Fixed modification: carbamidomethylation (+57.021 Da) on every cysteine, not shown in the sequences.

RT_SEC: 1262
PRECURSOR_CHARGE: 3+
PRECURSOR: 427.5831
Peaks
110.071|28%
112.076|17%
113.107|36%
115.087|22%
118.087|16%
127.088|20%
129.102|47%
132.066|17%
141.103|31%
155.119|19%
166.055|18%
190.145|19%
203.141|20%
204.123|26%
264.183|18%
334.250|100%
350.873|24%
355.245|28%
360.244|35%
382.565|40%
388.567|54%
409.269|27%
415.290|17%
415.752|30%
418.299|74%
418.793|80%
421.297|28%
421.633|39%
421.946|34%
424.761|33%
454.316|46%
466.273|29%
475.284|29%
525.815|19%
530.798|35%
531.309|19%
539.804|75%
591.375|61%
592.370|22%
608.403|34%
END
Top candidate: RVVVHKETELA
P(correct): 99%
Other contenders: none
Modifications: none
Molecular formula: C56H97N17O17
Error: +2.1 ppm
Matched intensity: 33%
Protein match: Band 4.1-like protein 2 (EPB41L2, O43491)
Neutral mass: 1279.727 Da
Peak labels: 110.071 (imm H); 203.141 (y2); 355.245 (b3); 360.244 (b6(2+)); 415.752 (b7-H2O(2+)); 424.761 (b7(2+)); 454.316 (b4); 466.273 (b8-H2O(2+)); 475.284 (b8(2+)); 530.798 (b9-H2O(2+)); 539.804 (b9(2+)); 591.375 (b5)

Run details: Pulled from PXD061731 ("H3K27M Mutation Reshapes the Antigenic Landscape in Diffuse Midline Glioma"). Sample from Homo sapiens. Sample preparation did not include digestion with a protease. Measured on Orbitrap Exploris 480 (HCD).